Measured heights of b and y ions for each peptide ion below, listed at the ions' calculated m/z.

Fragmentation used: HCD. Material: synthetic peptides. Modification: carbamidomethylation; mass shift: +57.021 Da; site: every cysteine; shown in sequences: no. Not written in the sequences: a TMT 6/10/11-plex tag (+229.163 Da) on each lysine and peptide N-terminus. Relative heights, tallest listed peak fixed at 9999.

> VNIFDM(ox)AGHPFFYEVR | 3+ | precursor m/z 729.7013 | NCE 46
- m/z=1222.600 | int=200 | assignment=y10
- m/z=1151.563 | int=200 | assignment=y9
- m/z=1094.542 | int=300 | assignment=y8
- m/z=1093.555 | int=200 | assignment=b8
- m/z=1036.533 | int=200 | assignment=b7
- m/z=965.496 | int=400 | assignment=b6
- m/z=957.483 | int=5400 | assignment=y7
- m/z=860.430 | int=1700 | assignment=y6
- m/z=818.461 | int=9599 | assignment=b5
- m/z=713.362 | int=1899 | assignment=y5
- m/z=703.434 | int=1999 | assignment=b4
- m/z=685.322 | int=400 | assignment=y11++
- m/z=615.811 | int=100 | assignment=b9++
- m/z=566.293 | int=1200 | assignment=y4
- m/z=556.366 | int=7201 | assignment=b3
- m/z=443.282 | int=9999 | assignment=b2
- m/z=403.230 | int=500 | assignment=y3
- m/z=329.239 | int=4299 | assignment=b1
- m/z=274.187 | int=5898 | assignment=y2
- m/z=175.119 | int=5600 | assignment=y1

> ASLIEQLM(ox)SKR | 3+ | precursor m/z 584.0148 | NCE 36
- m/z=984.593 | int=1250 | assignment=b7
- m/z=871.509 | int=5624 | assignment=b6
- m/z=788.463 | int=1875 | assignment=b10++
- m/z=743.450 | int=9999 | assignment=b5
- m/z=725.418 | int=1250 | assignment=y10++
- m/z=619.409 | int=625 | assignment=y3
- m/z=614.407 | int=8749 | assignment=b4
- m/z=504.297 | int=2500 | assignment=y6++
- m/z=501.323 | int=8124 | assignment=b3
- m/z=388.239 | int=2500 | assignment=b2
- m/z=310.208 | int=2500 | assignment=y3++
- m/z=301.207 | int=3125 | assignment=b1
- m/z=266.692 | int=2500 | assignment=y2++
- m/z=175.119 | int=5000 | assignment=y1

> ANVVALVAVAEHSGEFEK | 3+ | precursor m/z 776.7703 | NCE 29
- m/z=1531.795 | int=200 | assignment=y12
- m/z=1432.727 | int=1100 | assignment=y11
- m/z=1361.690 | int=900 | assignment=y10
- m/z=1266.762 | int=3601 | assignment=b11
- m/z=1262.621 | int=3000 | assignment=y9
- m/z=1191.584 | int=2600 | assignment=y8
- m/z=1137.719 | int=1600 | assignment=b10
- m/z=1066.682 | int=2600 | assignment=b9
- m/z=1062.542 | int=4299 | assignment=y7
- m/z=1014.552 | int=400 | assignment=y17++
- m/z=977.018 | int=1200 | assignment=b17++
- m/z=967.614 | int=4199 | assignment=b8
- m/z=957.530 | int=200 | assignment=y16++
- m/z=925.483 | int=9999 | assignment=y6
- m/z=912.496 | int=700 | assignment=b16++
- m/z=907.996 | int=500 | assignment=y15++
- m/z=896.577 | int=3100 | assignment=b7
- m/z=858.462 | int=300 | assignment=y14++
- m/z=838.962 | int=2300 | assignment=b15++
- m/z=838.451 | int=7201 | assignment=y5
- m/z=822.943 | int=200 | assignment=y13++
- m/z=797.508 | int=4899 | assignment=b6
- m/z=781.429 | int=1200 | assignment=y4
- m/z=774.441 | int=900 | assignment=b14++
- m/z=766.401 | int=400 | assignment=y12++
- m/z=745.930 | int=4599 | assignment=b13++
- m/z=716.867 | int=900 | assignment=y11++
- m/z=702.414 | int=3899 | assignment=b12++
- m/z=684.424 | int=3300 | assignment=b5
- m/z=681.349 | int=1300 | assignment=y10++
- m/z=652.387 | int=2700 | assignment=y3
- m/z=631.814 | int=1800 | assignment=y9++
- m/z=613.387 | int=1200 | assignment=b4
- m/z=596.296 | int=1000 | assignment=y8++
- m/z=531.775 | int=5600 | assignment=y7++
- m/z=514.319 | int=800 | assignment=b3
- m/z=505.318 | int=1400 | assignment=y2
- m/z=415.250 | int=400 | assignment=b2
- m/z=376.276 | int=2199 | assignment=y1
- m/z=301.207 | int=500 | assignment=b1

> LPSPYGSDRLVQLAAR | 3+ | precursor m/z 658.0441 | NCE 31
- m/z=657.404 | int=2199 | assignment=y6
- m/z=601.822 | int=1200 | assignment=b9++
- m/z=593.339 | int=800 | assignment=y11++
- m/z=564.828 | int=200 | assignment=y10++
- m/z=558.336 | int=2300 | assignment=y5
- m/z=527.339 | int=5200 | assignment=b3
- m/z=521.312 | int=300 | assignment=y9++
- m/z=463.798 | int=5200 | assignment=y8++
- m/z=440.307 | int=300 | assignment=b2
- m/z=430.277 | int=1200 | assignment=y4
- m/z=343.254 | int=9999 | assignment=b1
- m/z=317.193 | int=1000 | assignment=y3
- m/z=246.156 | int=800 | assignment=y2
- m/z=175.119 | int=8300 | assignment=y1

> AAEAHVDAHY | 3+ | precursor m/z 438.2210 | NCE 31
- m/z=994.516 | int=600 | assignment=b8
- m/z=923.478 | int=1000 | assignment=b7
- m/z=808.451 | int=200 | assignment=b6
- m/z=741.331 | int=400 | assignment=y6
- m/z=709.383 | int=1300 | assignment=b5
- m/z=604.273 | int=2199 | assignment=y5
- m/z=572.324 | int=9999 | assignment=b4
- m/z=566.291 | int=300 | assignment=b9++
- m/z=505.204 | int=1200 | assignment=y4
- m/z=501.287 | int=8700 | assignment=b3
- m/z=497.761 | int=2600 | assignment=b8++
- m/z=462.243 | int=9799 | assignment=b7++
- m/z=406.688 | int=300 | assignment=y7++
- m/z=404.729 | int=700 | assignment=b6++
- m/z=390.177 | int=1200 | assignment=y3
- m/z=372.244 | int=1999 | assignment=b2
- m/z=371.169 | int=1000 | assignment=y6++
- m/z=355.195 | int=4199 | assignment=b5++
- m/z=319.140 | int=2099 | assignment=y2
- m/z=301.207 | int=1000 | assignment=b1
- m/z=182.081 | int=2099 | assignment=y1

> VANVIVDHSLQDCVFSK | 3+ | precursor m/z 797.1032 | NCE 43
- m/z=1312.677 | int=300 | assignment=y9
- m/z=1225.645 | int=300 | assignment=y8
- m/z=1112.561 | int=600 | assignment=y7
- m/z=1077.625 | int=200 | assignment=b8
- m/z=984.502 | int=900 | assignment=y6
- m/z=940.567 | int=5400 | assignment=b7
- m/z=869.475 | int=1300 | assignment=y5
- m/z=825.540 | int=1899 | assignment=b6
- m/z=760.917 | int=400 | assignment=b12++
- m/z=726.471 | int=5200 | assignment=b5
- m/z=709.445 | int=1300 | assignment=y4
- m/z=703.404 | int=200 | assignment=b11++
- m/z=639.374 | int=200 | assignment=b10++
- m/z=613.387 | int=9999 | assignment=b4
- m/z=610.376 | int=4599 | assignment=y3
- m/z=582.832 | int=1899 | assignment=b9++
- m/z=539.316 | int=1899 | assignment=b8++
- m/z=514.319 | int=8100 | assignment=b3
- m/z=463.308 | int=4799 | assignment=y2
- m/z=400.276 | int=2300 | assignment=b2
- m/z=376.276 | int=3200 | assignment=y1
- m/z=329.239 | int=3000 | assignment=b1

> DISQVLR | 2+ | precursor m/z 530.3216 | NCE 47
- m/z=772.440 | int=1100 | assignment=b5
- m/z=715.446 | int=4099 | assignment=y6
- m/z=673.372 | int=6401 | assignment=b4
- m/z=602.362 | int=1000 | assignment=y5
- m/z=545.313 | int=4799 | assignment=b3
- m/z=515.330 | int=400 | assignment=y4
- m/z=458.281 | int=3401 | assignment=b2
- m/z=387.271 | int=600 | assignment=y3
- m/z=345.197 | int=5898 | assignment=b1
- m/z=288.203 | int=1000 | assignment=y2
- m/z=175.119 | int=9999 | assignment=y1

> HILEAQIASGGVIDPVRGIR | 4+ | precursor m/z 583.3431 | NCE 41
- m/z=925.558 | int=100 | assignment=y8
- m/z=921.536 | int=800 | assignment=b6
- m/z=812.474 | int=100 | assignment=y7
- m/z=793.477 | int=1100 | assignment=b5
- m/z=769.444 | int=100 | assignment=y15++
- m/z=722.440 | int=1600 | assignment=b4
- m/z=705.415 | int=700 | assignment=y14++
- m/z=697.447 | int=1300 | assignment=y6
- m/z=648.873 | int=1899 | assignment=y13++
- m/z=613.354 | int=1800 | assignment=y12++
- m/z=593.397 | int=1400 | assignment=b3
- m/z=569.838 | int=900 | assignment=y11++
- m/z=512.817 | int=100 | assignment=y9++
- m/z=480.313 | int=3300 | assignment=b2
- m/z=463.283 | int=200 | assignment=y8++
- m/z=461.271 | int=700 | assignment=b6++
- m/z=406.741 | int=100 | assignment=y7++
- m/z=397.242 | int=1700 | assignment=b5++
- m/z=367.229 | int=3501 | assignment=b1
- m/z=361.724 | int=2700 | assignment=b4++
- m/z=361.221 | int=100 | assignment=y10+++
- m/z=349.227 | int=9999 | assignment=y6++
- m/z=345.224 | int=400 | assignment=y3
- m/z=297.202 | int=700 | assignment=b3++
- m/z=240.660 | int=300 | assignment=b2++
- m/z=175.119 | int=1200 | assignment=y1